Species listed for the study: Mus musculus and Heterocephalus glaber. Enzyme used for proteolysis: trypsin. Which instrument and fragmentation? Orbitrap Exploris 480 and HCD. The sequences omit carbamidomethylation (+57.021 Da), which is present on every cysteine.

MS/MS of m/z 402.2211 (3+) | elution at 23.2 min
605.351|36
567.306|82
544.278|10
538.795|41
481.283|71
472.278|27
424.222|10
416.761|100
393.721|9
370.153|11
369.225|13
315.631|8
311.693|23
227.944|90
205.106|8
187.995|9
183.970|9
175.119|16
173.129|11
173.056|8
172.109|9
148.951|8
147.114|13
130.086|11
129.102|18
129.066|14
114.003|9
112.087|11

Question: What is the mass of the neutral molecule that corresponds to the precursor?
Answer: 1203.641 Da. Working: subtract the proton mass 1.00728 from the m/z, then multiply by 3.

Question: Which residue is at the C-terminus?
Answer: Arginine, i.e. R.

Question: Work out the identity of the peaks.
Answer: {"175.119": "y1 +R", "369.225": "y3 +PP", "311.693": "y5(2+) +PR", "416.761": "y7(2+) +PL", "481.283": "y8(2+) +E", "538.795": "y9(2+) +D", "567.306": "y10(2+) +G", "129.066": "b2 +AG", "605.351": "y5-NH3", "472.278": "y8-H2O(2+)", "173.056": "int. GD", "112.087": "imm R-NH3"}

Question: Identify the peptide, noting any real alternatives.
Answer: AGDEPLPRPPR (prob. 99%)